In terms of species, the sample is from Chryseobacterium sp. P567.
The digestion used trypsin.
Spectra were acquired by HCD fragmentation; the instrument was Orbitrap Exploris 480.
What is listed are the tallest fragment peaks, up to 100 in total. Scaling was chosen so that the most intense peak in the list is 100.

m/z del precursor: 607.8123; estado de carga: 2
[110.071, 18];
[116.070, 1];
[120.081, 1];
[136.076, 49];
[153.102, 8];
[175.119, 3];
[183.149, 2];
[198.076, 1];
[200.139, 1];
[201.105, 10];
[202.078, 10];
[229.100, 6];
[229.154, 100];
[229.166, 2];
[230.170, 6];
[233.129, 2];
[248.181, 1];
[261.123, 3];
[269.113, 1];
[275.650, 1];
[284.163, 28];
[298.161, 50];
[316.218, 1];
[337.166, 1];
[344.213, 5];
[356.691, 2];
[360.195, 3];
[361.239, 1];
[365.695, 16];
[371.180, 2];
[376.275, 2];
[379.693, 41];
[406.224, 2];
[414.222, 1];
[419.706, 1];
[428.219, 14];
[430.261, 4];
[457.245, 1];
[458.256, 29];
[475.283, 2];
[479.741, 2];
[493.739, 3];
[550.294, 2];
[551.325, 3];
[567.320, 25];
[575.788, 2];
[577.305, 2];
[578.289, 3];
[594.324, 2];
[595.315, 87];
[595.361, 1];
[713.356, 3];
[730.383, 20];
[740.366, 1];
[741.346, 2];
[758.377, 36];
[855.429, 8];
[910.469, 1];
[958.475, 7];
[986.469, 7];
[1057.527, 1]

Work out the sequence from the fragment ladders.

Since the precursor at m/z 607.8123 has charge 2+, its neutral mass is 1213.610 Da.

The y series goes from the C-terminus, and its starting value is water plus a proton (19.018):
y2 229.154: +210.136 = a mass that would fit L/I + P
y3 360.195: +131.041 = M
y4 457.245: +97.050 = P
Taking the last y ion from MH+ leaves 757.37 = a gap of unknown composition

b series read N-terminus first; origin at a proton (1.007):
b1 344.213: +343.206 = N with the terminal +229.16
b2 458.256: +114.043 = N
b3 595.315: +137.059 = H
b4 758.377: +163.062 = Y
b5 855.429: +97.052 = P
b6 986.469: +131.040 = M
Subtracting water and the last b ion from MH+: 210.14 = a mass that would fit L/I + P

Sequence with mass gaps: [TMT6plex]-NNHYPM<210.136>.

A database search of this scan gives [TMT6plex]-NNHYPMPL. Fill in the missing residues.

210.136 Da is PL, whose residues add up to 210.137.
Its calculated mass is 1213.612 Da, and the precursor gives 1213.610.

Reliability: secure, 99%
Ions assigned: 229.154 = y2; 595.315 = b3; 136.076 = immonium Y; 379.693 = b4^2; 758.377 = b4; 458.256 = b2; 567.320 = a3; 730.383 = a4; 110.071 = immonium H; 428.219 = b5^2; 201.105 = PM-28 internal; 855.429 = b5; 986.469 = b6; 958.475 = a6; 230.170 = tag ion; 229.100 = PM internal; 344.213 = b1; 430.261 = a2; 493.739 = b6^2; 578.289 = b3-17; 261.123 = YP internal; 360.195 = y3; 741.346 = b4-17; 577.305 = b3-18; 371.180 = b4-17^2; 233.129 = YP-28 internal; 740.366 = b4-18; 457.245 = y4; 419.706 = b5-17^2; 316.218 = a1